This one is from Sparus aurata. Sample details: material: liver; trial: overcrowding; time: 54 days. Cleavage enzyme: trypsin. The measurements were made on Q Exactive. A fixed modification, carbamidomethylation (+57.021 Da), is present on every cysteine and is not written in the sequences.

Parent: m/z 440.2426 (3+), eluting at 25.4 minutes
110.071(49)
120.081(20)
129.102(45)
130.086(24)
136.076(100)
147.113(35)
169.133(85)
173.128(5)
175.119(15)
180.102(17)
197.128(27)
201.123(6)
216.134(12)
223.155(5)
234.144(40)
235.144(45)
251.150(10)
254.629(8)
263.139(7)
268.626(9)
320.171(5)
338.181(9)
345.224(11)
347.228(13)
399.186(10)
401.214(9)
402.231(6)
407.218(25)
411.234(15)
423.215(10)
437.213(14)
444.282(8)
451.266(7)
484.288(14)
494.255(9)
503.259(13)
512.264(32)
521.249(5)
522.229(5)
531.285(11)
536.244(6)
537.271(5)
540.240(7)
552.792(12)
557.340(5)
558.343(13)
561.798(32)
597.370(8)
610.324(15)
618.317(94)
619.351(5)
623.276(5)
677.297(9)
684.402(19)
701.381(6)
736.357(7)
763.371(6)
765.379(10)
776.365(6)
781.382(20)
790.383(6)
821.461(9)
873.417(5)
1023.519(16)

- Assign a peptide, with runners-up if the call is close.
  VPVSDHSLHLSK
Chance of being right: 99%
Alternative assignments: none found

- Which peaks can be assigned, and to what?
  a2+ 169.13
imm H 110.07
y1-H2O+ 129.10
y2+ 234.14
y1+ 147.11
y9++ 512.26
y10++ 561.80
b2+ 197.13
y11+++ 407.22
y1-NH3+ 130.09
y6+ 684.40
y9+ 1023.52
y7++ 411.23
y11++ 610.32
y4+ 484.29
y9-H2O++ 503.26
y3+ 347.23
y2-H2O+ 216.13
y10-H2O++ 552.79
internal PVSD 399.19
internal LH 251.15
internal HSL 338.18
y7+ 821.46
y5+ 597.37
internal SLHL 451.27
y7-H2O++ 402.23
internal PVSDH 536.24
internal SL 201.12
internal PVSDHS 623.28
internal LH-CO 223.16
internal SL-CO 173.13
internal HSL-H2O 320.17